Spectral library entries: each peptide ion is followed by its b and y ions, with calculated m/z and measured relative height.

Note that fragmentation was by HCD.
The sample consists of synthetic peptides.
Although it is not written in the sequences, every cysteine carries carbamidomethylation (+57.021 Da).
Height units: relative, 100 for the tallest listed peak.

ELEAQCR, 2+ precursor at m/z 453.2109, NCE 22
175.119:17 [y1]
243.134:28 [b2]
267.626:5 [y4^2]
332.148:5 [y5^2]
335.150:77 [y2]
372.177:7 [b3]
463.208:75 [y3]
534.245:100 [y4]
663.288:81 [y5]

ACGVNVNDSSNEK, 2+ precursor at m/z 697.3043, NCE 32
147.113:10 [y1]
232.075:54 [b2]
289.096:57 [b3]
388.165:15 [b4]
390.198:8 [y3]
477.230:11 [y4]
502.208:5 [b5]
564.262:21 [y5]
601.276:11 [b6]
661.786:11 [y12^2]
679.289:24 [y6]
793.332:68 [y7]
892.401:30 [y8]
1006.444:100 [y9]
1105.512:9 [y10]
1162.533:59 [y11]

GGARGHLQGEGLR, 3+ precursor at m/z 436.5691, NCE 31
115.050:2 [b2]
175.119:18 [y1]
268.638:41 [b6^2]
325.180:26 [b7^2]
330.177:4 [y6^2]
342.188:3 [b4]
345.224:22 [y3]
386.719:4 [y7^2]
389.209:26 [b8^2]
399.210:3 [b5]
417.720:4 [b9^2]
474.267:9 [y4]
482.241:3 [b10^2]
483.759:3 [y9^2]
510.752:10 [b11^2]
531.289:85 [y5]
536.269:100 [b6]
561.810:3 [y10^2]
649.353:25 [b7]
659.347:57 [y6]
772.431:11 [y7]

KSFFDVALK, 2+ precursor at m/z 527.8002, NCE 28
147.113:25 [y1]
216.134:7 [b2]
260.197:13 [y2]
331.234:10 [y3]
362.687:1 [b6^2]
363.203:2 [b3]
420.237:2 [y7^2]
430.302:20 [y4]
510.271:3 [b4]
545.329:9 [y5]
625.298:11 [b5]
692.398:15 [y6]
724.366:6 [b6]
795.404:20 [b7]
839.466:39 [y7]
908.488:22 [b8]
926.498:100 [y8]

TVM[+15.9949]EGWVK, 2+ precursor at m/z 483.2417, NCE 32
147.113:19 [y1]
201.123:42 [b2]
246.181:12 [y2]
348.159:5 [b3]
383.184:8 [y6^2]
432.261:5 [y3]
432.718:12 [y7^2]
477.201:1 [b4]
489.282:21 [y4]
534.223:1 [b5]
618.325:28 [y5]
720.302:1 [b6]
765.360:100 [y6]
864.428:6 [y7]

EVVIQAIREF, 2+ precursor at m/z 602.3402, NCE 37
166.086:14 [y1]
229.118:68 [b2]
295.129:1 [y2]
328.187:20 [b3]
382.208:2 [y6^2]
441.271:2 [b4]
451.230:20 [y3]
488.285:4 [y8^2]
564.314:21 [y4]
635.351:61 [y5]
763.410:100 [y6]
876.494:79 [y7]
975.562:49 [y8]

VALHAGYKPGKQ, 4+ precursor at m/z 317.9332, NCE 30
147.076:29 [y1]
171.113:3 [b2]
215.126:43 [y4^2]
275.171:19 [y2]
329.179:10 [y9^3]
332.187:24 [b10^3]
332.193:24 [y3]
366.873:3 [y10^3]
389.216:2 [y7^2]
424.735:8 [y8^2]
429.246:100 [y4]
493.264:25 [y9^2]
549.806:3 [y10^2]
585.325:14 [y11^2]
720.404:3 [y6]
777.425:12 [y7]
848.462:10 [y8]

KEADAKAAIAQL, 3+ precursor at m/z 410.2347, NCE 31
132.102:100 [y1]
258.145:6 [b2]
329.182:11 [b3]
357.693:17 [b7^2]
393.211:48 [b8^2]
444.209:20 [b4]
449.753:30 [b9^2]
485.272:6 [b10^2]
515.246:29 [b5]
643.341:31 [b6]
714.378:33 [b7]
785.415:43 [b8]
898.499:7 [b9]

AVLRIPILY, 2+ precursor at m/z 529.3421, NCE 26
171.113:5 [b2]
182.081:48 [y1]
277.195:1 [b5^2]
284.197:1 [b3]
295.165:49 [y2]
325.721:12 [b6^2]
382.263:12 [b7^2]
408.249:1 [y3]
438.805:17 [b8^2]
440.298:4 [b4]
444.289:1 [y7^2]
493.823:1 [y8^2]
505.302:7 [y4]
553.382:13 [b5]
618.386:2 [y5]
650.435:1 [b6]
763.519:100 [b7]
774.487:3 [y6]
876.603:58 [b8]
887.571:13 [y7]
986.640:1 [y8]

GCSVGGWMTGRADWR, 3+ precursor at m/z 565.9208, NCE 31
175.119:10 [y1]
218.059:22 [b2]
305.091:9 [b3]
361.198:98 [y2]
431.220:1 [y7^2]
496.740:4 [y8^2]
589.780:4 [y9^2]
618.291:16 [y10^2]
646.801:100 [y11^2]
696.336:30 [y12^2]
703.363:1 [y5]
739.852:100 [y13^2]

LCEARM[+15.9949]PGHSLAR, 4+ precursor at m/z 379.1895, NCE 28
175.119:6 [y1]
180.124:1 [y3^2]
223.640:1 [y4^2]
246.156:7 [y2]
274.122:4 [b2]
292.169:12 [y5^2]
315.655:1 [b5^2]
320.680:1 [y6^2]
356.829:1 [b9^3]
359.240:12 [y3]
369.206:6 [y7^2]
371.198:7 [y10^3]
385.839:1 [b10^3]
389.173:1 [b6^2]
403.165:1 [b3]
414.212:20 [y11^3]
442.724:1 [y8^2]
446.272:36 [y4]
447.213:2 [b12^3]
467.556:100 [y12^3]
474.202:1 [b4]
520.775:2 [y9^2]
534.739:1 [b9^2]
556.293:11 [y10^2]
578.255:1 [b10^2]
583.331:13 [y5]
620.814:4 [y11^2]
630.303:1 [b5]
640.353:4 [y6]
737.405:3 [y7]
931.412:1 [b8]

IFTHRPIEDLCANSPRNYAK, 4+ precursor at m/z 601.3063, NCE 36
147.113:100 [y1]
218.150:22 [y2]
261.160:35 [b2]
418.225:12 [y7^2]
475.246:10 [y8^2]
495.256:6 [y4]
497.777:9 [b8^2]
510.765:12 [y9^2]
555.291:39 [b9^2]
590.780:27 [y10^2]
611.833:7 [b10^2]
635.320:32 [y16^3]
647.322:23 [y11^2]
681.006:27 [y17^3]
691.848:6 [b11^2]
704.836:10 [y12^2]
714.688:48 [y18^3]
748.410:74 [y6]
763.711:35 [y19^3]
769.357:7 [y13^2]
835.442:37 [y7]
874.425:21 [y15^2]
949.485:87 [y8]
952.476:10 [y16^2]
1020.522:56 [y9]
1109.574:26 [b9]
1180.553:33 [y10]
1293.637:5 [y11]